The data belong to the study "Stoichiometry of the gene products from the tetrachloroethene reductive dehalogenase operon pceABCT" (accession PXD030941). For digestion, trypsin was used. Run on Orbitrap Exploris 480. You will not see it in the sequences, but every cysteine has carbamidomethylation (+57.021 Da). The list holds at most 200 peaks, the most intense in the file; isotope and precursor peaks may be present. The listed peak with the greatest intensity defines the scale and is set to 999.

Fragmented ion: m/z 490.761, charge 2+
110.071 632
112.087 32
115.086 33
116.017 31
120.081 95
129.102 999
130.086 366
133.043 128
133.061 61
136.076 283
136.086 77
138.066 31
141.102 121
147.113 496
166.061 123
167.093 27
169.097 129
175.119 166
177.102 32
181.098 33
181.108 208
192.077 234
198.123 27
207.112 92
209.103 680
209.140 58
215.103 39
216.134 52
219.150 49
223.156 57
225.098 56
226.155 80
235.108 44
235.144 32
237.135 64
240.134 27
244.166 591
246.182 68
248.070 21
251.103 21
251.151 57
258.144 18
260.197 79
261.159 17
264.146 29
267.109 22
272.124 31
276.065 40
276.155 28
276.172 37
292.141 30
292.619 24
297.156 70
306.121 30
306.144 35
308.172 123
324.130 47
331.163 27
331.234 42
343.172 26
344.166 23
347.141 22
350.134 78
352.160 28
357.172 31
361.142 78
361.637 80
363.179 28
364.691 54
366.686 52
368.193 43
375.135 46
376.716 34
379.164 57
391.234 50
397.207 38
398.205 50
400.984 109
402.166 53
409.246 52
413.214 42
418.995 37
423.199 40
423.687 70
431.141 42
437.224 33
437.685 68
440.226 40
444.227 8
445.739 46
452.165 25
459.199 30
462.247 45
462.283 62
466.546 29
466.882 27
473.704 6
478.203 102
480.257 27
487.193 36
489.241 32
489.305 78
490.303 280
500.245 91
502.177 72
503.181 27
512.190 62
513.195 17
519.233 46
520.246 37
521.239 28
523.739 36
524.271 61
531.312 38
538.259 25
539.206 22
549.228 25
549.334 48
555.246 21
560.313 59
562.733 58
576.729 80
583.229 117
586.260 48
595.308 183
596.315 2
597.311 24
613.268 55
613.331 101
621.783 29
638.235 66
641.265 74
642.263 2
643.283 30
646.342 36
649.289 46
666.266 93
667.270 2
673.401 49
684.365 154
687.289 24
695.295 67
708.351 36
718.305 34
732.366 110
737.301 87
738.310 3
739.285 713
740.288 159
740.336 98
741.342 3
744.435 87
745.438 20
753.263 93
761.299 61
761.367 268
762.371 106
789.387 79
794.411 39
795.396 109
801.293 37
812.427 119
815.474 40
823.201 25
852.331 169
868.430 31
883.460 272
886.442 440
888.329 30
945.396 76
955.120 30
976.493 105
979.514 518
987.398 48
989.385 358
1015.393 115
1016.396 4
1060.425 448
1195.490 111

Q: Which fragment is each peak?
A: 147.113 [y1 +K], 276.155 [y2 +E], 413.214 [y3 +H], 500.245 [y4 +S], 613.331 [y5 +I], 684.365 [y6 +A], 812.427 [y7 +Q], 883.460 [y8 +A], 169.097 [b2 +PA], 297.156 [b3 +Q], 368.193 [b4 +A], 129.102 [y1-H2O], 130.086 [y1-NH3], 258.144 [y2-H2O], 794.411 [y7-H2O], 795.396 [y7-NH3], 398.205 [y7-NH3++], 141.102 [a2], 110.071 [imm H]

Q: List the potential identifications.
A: PAQAISHEK
Match confidence: 99%

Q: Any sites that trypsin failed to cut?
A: The peptide contains none.

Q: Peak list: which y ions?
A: y1, y2, y3, y4, y5, y6, y7 and y8.